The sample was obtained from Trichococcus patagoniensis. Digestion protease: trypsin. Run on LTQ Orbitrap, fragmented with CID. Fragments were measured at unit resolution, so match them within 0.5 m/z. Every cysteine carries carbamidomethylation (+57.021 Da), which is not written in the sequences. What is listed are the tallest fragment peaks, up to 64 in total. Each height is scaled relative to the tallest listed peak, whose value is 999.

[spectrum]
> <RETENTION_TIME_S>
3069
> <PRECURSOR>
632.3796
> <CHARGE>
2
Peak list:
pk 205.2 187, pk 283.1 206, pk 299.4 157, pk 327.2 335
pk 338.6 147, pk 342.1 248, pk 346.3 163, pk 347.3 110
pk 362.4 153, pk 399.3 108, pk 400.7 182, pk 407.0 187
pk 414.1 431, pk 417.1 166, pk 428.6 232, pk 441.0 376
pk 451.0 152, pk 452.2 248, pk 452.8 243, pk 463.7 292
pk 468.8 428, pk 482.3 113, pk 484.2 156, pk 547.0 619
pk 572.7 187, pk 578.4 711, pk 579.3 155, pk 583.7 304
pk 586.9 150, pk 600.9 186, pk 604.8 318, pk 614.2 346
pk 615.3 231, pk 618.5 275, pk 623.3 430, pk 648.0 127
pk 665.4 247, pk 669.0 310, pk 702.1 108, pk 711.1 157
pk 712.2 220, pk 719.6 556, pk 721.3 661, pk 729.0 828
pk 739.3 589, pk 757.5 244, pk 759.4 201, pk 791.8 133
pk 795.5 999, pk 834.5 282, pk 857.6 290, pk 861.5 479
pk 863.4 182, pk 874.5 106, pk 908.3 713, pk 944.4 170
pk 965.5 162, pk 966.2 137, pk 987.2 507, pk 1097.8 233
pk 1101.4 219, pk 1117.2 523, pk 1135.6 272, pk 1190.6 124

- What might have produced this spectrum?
    IGQGIFLQFLK (99%)

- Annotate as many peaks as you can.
  407.0: y3 | 648.0: y5 | 795.5: y6 | 908.3: y7 | 965.5: y8 | 547.0: y9(2+) | 468.8: b5 | 729.0: b7 | 1117.2: b10 | 451.0: b5-H2O | 711.1: b7-H2O | 712.2: b7-NH3 | 623.3: precursor-H2O(2+)

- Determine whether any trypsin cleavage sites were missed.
  No site was missed.

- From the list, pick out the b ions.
  b5, b7 and b10.

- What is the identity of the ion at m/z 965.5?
  Ion y8 is the peak at m/z 965.5: the last 8 residues (GIFLQFLK), charge 1+.

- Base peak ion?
  m/z 795.5, ion y6, the last 6 residues (FLQFLK), charge 1+.